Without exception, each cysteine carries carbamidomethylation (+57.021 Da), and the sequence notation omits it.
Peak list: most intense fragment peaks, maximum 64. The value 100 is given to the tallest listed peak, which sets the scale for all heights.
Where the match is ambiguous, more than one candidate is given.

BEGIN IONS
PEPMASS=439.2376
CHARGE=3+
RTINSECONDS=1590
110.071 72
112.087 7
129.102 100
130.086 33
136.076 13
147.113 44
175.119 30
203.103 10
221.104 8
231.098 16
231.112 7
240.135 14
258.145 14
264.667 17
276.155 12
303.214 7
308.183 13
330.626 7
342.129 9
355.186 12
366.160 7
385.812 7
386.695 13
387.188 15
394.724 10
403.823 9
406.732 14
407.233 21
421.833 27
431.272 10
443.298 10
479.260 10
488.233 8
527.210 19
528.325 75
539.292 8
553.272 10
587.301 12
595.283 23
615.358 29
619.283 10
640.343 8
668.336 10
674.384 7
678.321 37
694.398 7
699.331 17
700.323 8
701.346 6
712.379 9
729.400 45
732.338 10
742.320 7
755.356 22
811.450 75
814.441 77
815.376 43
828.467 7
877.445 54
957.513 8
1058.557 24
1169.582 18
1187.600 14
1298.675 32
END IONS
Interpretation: KETEVNSPQKR [near certain, 99%]
PTMs: none
Chemical formula: C54H94N18O20
Theoretical neutral mass: 1314.6892 Da
Matched intensity: 28%
Cleavages seen: 10 of 10
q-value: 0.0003
Measured neutral mass: 1314.691 Da
Peak assignments:
- 112.087: immonium R-NH3
- 175.119: y1
- 240.135: b2-H2O
- 258.145: b2
- 264.667: y4++
- 303.214: y2
- 308.183: y5++
- 431.272: y3
- 479.260: y8++
- 488.233: b4
- 528.325: y4
- 587.301: b5
- 615.358: y5
- 701.346: b6
- 712.379: y6-NH3
- 729.400: y6
- 828.467: y7
- 957.513: y8
- 1058.557: y9
- 1169.582: y10-H2O
- 1187.600: y10

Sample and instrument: The proteins underwent trypsin digestion. The spectra were recorded on Orbitrap Exploris 480.